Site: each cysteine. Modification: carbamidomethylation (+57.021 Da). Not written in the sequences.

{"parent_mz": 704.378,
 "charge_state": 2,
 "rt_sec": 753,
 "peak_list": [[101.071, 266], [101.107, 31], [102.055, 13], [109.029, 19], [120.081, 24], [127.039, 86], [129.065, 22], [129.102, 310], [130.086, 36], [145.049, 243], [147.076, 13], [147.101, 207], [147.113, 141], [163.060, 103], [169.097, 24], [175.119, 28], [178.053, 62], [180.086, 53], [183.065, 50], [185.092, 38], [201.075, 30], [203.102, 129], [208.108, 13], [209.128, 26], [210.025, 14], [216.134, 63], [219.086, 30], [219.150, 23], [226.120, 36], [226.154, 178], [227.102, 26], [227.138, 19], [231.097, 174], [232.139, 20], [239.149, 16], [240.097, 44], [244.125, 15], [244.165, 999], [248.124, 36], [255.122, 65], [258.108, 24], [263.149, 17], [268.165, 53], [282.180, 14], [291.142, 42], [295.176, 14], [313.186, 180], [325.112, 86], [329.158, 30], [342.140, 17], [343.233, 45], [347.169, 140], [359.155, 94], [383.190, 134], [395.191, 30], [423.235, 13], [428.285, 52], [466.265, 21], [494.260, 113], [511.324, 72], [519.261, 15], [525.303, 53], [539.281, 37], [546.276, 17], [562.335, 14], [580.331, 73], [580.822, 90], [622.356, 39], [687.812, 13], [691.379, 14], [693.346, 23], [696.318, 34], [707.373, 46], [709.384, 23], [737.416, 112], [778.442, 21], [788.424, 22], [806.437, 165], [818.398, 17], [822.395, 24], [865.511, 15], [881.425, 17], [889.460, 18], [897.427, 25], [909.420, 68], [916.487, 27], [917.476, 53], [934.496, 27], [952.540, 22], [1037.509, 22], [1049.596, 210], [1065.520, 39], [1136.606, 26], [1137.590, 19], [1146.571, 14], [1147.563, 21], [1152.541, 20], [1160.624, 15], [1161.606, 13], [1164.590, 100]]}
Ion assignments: y1 +K at 147.113, y2 +P at 244.165, y3 +V at 343.233, y5 +PA at 511.324, y7 +PE at 737.416, y8 +K at 865.511, y9 +S at 952.540, y10 +P at 1049.596, y10++ at 525.303, b2 +TE at 231.097, b3 +Q at 359.155, b8 at 897.427, b10 +PA at 1065.520, b11 +V at 1164.590, y1-H2O at 129.102, y1-NH3 at 130.086, y2-H2O at 226.154, y2-NH3 at 227.138, y6-H2O at 622.356, y11-NH3 at 1160.624, y11-H2O++ at 580.331, y11-NH3++ at 580.822, b11-H2O at 1146.571, b11-NH3 at 1147.563, a2 at 203.102, int. PAV at 268.165, int. PSK-H2O at 295.176, int. PSK at 313.186, int. PEPA at 395.191, int. PEPAV at 494.260, int. PSKPE at 539.281, immonium Q at 101.071, immonium K at 101.107, immonium E at 102.055
Plausible peptides: {"TEQPSKPEPAVPK": "99%"}
Modified residues: none; Chemical formula: C62H102N16O21; Theoretical neutral mass: 1406.7405 Da; Matched intensity: 58%

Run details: Sample organism: Chlamydomonas reinhardtii. Sample details: strain: 21gr (CC-1690, mt+); genotype: wild type; material: cilia. The proteins had been digested by trypsin. Fragmentation was carried out by HCD, with Q Exactive HF as the instrument.